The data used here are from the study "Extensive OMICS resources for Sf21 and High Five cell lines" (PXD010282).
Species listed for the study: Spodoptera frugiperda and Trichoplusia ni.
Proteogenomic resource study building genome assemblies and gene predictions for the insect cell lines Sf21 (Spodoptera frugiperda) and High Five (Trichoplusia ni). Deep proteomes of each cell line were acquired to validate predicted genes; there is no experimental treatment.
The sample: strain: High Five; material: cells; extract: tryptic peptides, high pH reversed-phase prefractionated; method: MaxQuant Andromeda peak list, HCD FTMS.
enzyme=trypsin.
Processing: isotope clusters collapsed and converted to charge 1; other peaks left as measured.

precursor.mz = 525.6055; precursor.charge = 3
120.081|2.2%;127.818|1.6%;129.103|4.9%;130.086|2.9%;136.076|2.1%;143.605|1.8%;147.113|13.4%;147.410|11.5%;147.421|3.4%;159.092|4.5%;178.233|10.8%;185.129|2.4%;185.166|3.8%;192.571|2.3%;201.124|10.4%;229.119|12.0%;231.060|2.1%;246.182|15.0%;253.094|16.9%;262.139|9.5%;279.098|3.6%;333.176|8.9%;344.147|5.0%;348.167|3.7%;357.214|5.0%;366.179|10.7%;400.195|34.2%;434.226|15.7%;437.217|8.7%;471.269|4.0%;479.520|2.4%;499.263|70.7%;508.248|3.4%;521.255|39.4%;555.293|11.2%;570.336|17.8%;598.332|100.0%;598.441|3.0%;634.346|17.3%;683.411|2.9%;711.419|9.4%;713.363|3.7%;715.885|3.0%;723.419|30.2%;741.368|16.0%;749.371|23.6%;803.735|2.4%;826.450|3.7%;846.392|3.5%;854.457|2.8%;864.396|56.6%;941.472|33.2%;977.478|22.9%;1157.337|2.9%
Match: RNEVVLDDLSTADK 99%
Modified residues: none | Formula: C65H111N19O26 | Monoisotopic mass: 1573.7948 Da | Intensity explained: 74% | Bond coverage: 11 of 13 | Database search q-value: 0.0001 | Precursor neutral mass: 1573.795 Da | Order not shown by the fragments: R1-E3
Marked peaks: 147.11 (y1), 262.14 (y2), 333.18 (y3), 434.23 (y4), 521.26 (y5), 634.35 (y6), 749.37 (y7), 864.40 (y8), 977.48 (y9), 400.20 (b3), 499.26 (b4), 598.33 (b5), 711.42 (b6), 826.45 (b7), 941.47 (b8), 129.10 (y1-18), 130.09 (y1-17), 366.18 (y7-18^2), 846.39 (y8-18), 471.27 (a4), 570.34 (a5), 201.12 (int. LS), 229.12 (int. EV), 231.06 (int. DD), 344.15 (int. LDD)